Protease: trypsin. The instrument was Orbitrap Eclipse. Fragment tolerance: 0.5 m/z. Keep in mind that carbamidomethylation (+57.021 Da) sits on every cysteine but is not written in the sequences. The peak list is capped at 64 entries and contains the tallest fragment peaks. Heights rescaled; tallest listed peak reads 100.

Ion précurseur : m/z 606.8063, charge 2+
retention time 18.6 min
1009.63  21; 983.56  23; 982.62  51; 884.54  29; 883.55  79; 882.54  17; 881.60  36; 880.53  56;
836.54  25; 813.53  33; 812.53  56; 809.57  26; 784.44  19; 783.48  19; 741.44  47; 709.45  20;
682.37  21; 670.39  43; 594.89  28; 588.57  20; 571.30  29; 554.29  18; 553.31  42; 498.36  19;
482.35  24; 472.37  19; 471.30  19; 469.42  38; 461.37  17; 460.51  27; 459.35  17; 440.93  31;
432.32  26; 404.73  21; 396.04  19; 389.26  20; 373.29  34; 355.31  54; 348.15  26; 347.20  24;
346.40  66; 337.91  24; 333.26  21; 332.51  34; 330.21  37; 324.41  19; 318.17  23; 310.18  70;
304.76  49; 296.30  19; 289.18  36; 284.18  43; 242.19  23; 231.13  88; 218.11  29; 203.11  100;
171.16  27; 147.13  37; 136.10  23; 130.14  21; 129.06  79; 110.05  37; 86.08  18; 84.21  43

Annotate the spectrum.
147.13 = y1 | 284.18 = y2 | 498.36 = y4 | 670.39 = y6 | 741.44 = y7 | 812.53 = y8 | 883.55 = y9 | 982.62 = y10 | 231.13 = b2 | 330.21 = b3 | 472.37 = b5 | 203.11 = a2 | 373.29 = a4 | 110.05 = immonium H | 813.53 = y8 isotope | 884.54 = y9 isotope | 983.56 = y10 isotope

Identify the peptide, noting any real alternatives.
MVVAAAGDVDHK
How sure: very strong, 99%
Competing matches: none close

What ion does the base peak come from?
The peak at m/z 203.11 comes from a2, that is, the first 2 residues (MV), charge 1+, minus CO.

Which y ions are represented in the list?
y1, y2, y4, y6, y7, y8, y9 and y10.